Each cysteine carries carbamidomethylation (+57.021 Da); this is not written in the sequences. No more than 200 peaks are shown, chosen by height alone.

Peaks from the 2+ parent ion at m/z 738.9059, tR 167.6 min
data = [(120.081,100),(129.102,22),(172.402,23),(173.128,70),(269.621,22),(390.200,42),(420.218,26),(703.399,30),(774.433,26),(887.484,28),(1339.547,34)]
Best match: SLFNQIASLLGGEK [weak]
Peak identities:
| m/z | ion |
|---|---|
| 120.081 | imm F |
| 129.102 | y(1)-H2O |
| 173.128 | a(2) |
| 390.200 | y(4) |
| 703.399 | y(7) |
| 774.433 | y(8) |

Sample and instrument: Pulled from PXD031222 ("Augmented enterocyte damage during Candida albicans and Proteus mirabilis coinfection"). Species listed for the study: Candida albicans and Proteus mirabilis HI4320. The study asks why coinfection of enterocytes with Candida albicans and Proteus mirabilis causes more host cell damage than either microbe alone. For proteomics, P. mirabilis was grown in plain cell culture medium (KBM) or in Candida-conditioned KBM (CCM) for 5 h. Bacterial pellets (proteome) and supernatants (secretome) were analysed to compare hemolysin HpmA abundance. Experimental condition: strain: HI4320; medium: KBM cell culture medium; treatment: none (unconditioned medium); time: 5 h. The digesting enzyme was trypsin. Which instrument? Q Exactive HF.